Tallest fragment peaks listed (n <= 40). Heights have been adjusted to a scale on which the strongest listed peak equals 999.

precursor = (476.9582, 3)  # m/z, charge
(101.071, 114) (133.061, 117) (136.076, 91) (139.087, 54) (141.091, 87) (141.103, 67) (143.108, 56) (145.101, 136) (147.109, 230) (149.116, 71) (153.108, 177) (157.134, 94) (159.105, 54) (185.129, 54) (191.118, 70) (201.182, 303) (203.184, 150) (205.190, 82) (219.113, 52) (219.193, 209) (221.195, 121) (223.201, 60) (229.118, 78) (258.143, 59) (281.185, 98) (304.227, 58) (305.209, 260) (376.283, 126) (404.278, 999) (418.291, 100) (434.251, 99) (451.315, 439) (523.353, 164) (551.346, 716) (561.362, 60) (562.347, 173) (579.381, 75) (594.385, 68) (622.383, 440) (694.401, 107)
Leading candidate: [iTRAQ8plex]-VFALDQK[iTRAQ8plex]
Confidence in the match: almost certain
Competing matches: -
Bond coverage: 6 of 6
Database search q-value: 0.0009
Fragment assignments: 101.071 Q immonium, 157.134 AL-CO internal, 185.129 AL internal, 191.118 FA-CO internal, 219.113 FA internal, 229.118 LD internal, 305.209 cleaved tag, 376.283 a1, 404.278 b1, 451.315 y1, 523.353 a2, 551.346 b2, 561.362 y2-H2O, 562.347 y2-NH3, 579.381 y2, 594.385 a3, 622.383 b3, 694.401 y3

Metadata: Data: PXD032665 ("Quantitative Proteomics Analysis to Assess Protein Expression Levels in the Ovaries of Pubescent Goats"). Origin (species): Capra hircus. Experimental condition: strain: Anhui white goat; material: ovary; itraq mix: prepubertal and pubertal ovaries. Proteins were subjected to digestion with trypsin. Source instrument: Q Exactive HF.